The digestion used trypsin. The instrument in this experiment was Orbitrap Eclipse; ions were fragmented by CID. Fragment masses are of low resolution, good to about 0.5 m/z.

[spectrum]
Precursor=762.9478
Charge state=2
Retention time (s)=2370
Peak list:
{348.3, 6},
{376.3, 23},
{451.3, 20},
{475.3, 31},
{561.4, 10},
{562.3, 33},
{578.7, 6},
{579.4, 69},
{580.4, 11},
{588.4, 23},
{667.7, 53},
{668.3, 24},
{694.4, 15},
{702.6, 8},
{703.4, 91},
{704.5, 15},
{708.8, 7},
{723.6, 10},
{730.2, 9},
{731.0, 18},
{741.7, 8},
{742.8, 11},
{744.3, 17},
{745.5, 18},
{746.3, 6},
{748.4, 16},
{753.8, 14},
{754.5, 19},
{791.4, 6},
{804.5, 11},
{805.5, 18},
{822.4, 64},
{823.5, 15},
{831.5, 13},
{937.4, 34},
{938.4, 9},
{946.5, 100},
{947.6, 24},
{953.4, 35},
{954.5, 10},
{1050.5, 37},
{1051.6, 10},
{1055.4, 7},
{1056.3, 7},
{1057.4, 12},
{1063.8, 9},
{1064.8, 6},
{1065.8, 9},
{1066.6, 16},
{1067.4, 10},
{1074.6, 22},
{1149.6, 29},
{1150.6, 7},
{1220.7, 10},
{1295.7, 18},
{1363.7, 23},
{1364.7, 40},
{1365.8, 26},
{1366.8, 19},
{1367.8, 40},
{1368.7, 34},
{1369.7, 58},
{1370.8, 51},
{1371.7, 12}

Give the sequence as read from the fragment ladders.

The precursor ion at m/z 762.9478 carries charge 2+, so its neutral mass is 1523.881 Da.

y ions: C-terminus first, starting mass water plus a proton (19.018):
y1 451.3: +432.3 = K(+304.21)
y2 579.4: +128.1 = Q
y3 694.4: +115.0 = D
y4 822.4: +128.0 = Q
y5 937.4: +115.0 = D
y6 1050.5: +113.1 = L/I
y7 1149.6: +99.1 = V
Last y -> MH+ (whole peptide): 375.3 = A with the terminal +304.21

b series (read from the N-terminus; start 1.007, a proton):
b1 376.3: +375.3 = A with the terminal +304.21
b2 475.3: +99.0 = V
b3 588.4: +113.1 = L/I
b4 703.4: +115.0 = D
b5 831.5: +128.1 = Q
b6 946.5: +115.0 = D
b7 1074.6: +128.1 = Q
Remaining mass between the last b ion and MH+ - H2O: 432.3 = K(+304.21)

The peptide assignment is (tmtpro)-AVLDQDQK(tmtpro), for which the calculated mass is 1523.880 Da. Note that the steps do not separate L from I.

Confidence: near certain, 99%
Assigned peaks:
| m/z | ion |
|---|---|
| 451.3 | y1 +K(tmtpro) |
| 579.4 | y2 +Q |
| 694.4 | y3 +D |
| 822.4 | y4 +Q |
| 937.4 | y5 +D |
| 1050.5 | y6 +L |
| 1149.6 | y7 +V |
| 376.3 | b1 +(tmtpro)-A |
| 475.3 | b2 +V |
| 588.4 | b3 +L |
| 703.4 | b4 +D |
| 831.5 | b5 +Q |
| 946.5 | b6 +D |
| 1074.6 | b7 +Q |
| 561.4 | y2-H2O |
| 562.3 | y2-NH3 |
| 804.5 | y4-H2O |
| 805.5 | y4-NH3 |
| 348.3 | a1 |
| 753.8 | precursor-H2O^2 |
| 580.4 | y2 isotope |
| 704.5 | b4 isotope |
| 823.5 | y4 isotope |
| 938.4 | y5 isotope |
| 947.6 | b6 isotope |
| 1051.6 | y6 isotope |
| 1150.6 | y7 isotope |